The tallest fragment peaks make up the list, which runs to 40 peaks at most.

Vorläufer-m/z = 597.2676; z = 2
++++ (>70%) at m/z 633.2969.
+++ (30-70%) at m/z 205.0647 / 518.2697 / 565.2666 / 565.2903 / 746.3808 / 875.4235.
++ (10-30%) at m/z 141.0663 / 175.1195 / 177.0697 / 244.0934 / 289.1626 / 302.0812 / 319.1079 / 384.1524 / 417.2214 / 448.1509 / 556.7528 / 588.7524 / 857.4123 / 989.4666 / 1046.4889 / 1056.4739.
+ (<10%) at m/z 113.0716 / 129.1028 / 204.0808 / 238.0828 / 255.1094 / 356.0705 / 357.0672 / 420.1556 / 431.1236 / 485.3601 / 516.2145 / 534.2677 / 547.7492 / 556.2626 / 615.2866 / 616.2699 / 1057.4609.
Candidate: M[Oxidation]GNEIDTQNR - very strong
Chemical formula: C45H76N16O20S
Calculated mass: 1192.5143 Da
Precursor mass error: +5.4 ppm
Matched intensity: 80%
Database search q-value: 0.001
Protein match: Synaptosomal-associated protein 25 (Snap25, P60879)
Protein positions: 167-176
Neutral mass: 1192.521 Da
Stretches of unproven order: none
Ions assigned: 141.0663 = b_2-CH4SO; 175.1195 = y_1; 177.0697 = a_2; 205.0647 = b_2; 244.0934 = internal-NE; 255.1094 = b_3-CH4SO; 289.1626 = y_2; 302.0812 = b_3-NH3; 319.1079 = b_3; 384.1524 = b_4-CH4SO; 417.2214 = y_3; 420.1556 = a_4; 431.1236 = b_4-NH3; 448.1509 = b_4; 518.2697 = y_4; 565.2666 = precursor-CH4SO++; 588.7524 = precursor-NH3++; 615.2866 = y_5-H2O; 616.2699 = y_5-NH3; 633.2969 = y_5; 746.3808 = y_6; 857.4123 = y_7-H2O; 875.4235 = y_7; 989.4666 = y_8; 1046.4889 = y_9

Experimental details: The analysed material came from Mus musculus. The sample: material: brain; strain: C57BL/KS; genotype: Lepr db/+; health: lean control; time: age 15 weeks. The workflow contained no protease digestion step. The fragmentation method was HCD.